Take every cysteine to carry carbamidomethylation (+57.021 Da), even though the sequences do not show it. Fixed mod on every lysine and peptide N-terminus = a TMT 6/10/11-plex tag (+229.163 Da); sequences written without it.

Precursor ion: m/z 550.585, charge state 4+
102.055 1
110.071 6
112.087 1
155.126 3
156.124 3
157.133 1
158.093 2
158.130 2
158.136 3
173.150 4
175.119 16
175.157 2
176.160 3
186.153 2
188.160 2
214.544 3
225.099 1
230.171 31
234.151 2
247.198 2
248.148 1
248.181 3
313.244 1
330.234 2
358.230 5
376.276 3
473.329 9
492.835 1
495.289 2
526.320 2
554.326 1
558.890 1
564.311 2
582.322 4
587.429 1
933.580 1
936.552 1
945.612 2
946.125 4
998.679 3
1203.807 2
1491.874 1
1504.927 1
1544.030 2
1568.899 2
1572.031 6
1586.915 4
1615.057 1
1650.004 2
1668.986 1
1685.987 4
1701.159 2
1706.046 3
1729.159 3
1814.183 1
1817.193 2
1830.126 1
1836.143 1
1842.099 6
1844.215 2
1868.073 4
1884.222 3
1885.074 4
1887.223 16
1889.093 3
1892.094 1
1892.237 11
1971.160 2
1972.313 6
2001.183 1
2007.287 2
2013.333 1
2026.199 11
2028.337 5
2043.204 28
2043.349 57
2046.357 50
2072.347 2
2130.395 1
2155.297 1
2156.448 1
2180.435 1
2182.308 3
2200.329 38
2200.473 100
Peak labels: {"175.12": "y1 +R", "1504.93": "y9", "1842.10": "y12 +HSI", "358.23": "b1 +Q", "495.29": "b2 +H", "248.15": "b2++", "582.32": "b3 +S", "158.09": "y1-NH3", "564.31": "b3-H2O", "330.23": "a1", "554.33": "a3", "110.07": "Imm-H", "112.09": "Imm-R-NH3", "230.17": "cleaved tag"}
Match: QHSITKNTAKLDR
P(correct): 0.90
Other possibilities: none close
PTMs: only the fixed ones; Formula: C87[13C]12H170N25[15N]3O27; Theoretical neutral mass: 2198.3104 Da; Share of listed intensity explained: 15%; Cleavages seen: 5 of 12; Organism: Homo sapiens; Neutral mass: 2198.311 Da

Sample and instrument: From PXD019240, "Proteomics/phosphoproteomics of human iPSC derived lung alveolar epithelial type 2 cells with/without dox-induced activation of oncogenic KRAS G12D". The sample was prepared from Homo sapiens. Recorded for this sample: strain: iPSC line with NKX2-1 GFP and SFTPC tdTomato reporters; material: iPSC-derived alveolar epithelial type 2 cells; genotype: doxycycline-inducible KRAS G12D in AAVS1; extract: whole proteome; tmt mix: doxycycline vs vehicle. The protease used was trypsin. Acquisition was done on Q Exactive HF-X. The peak lists were processed by MaxQuant, which moves fragments of known charge to their 1+ m/z.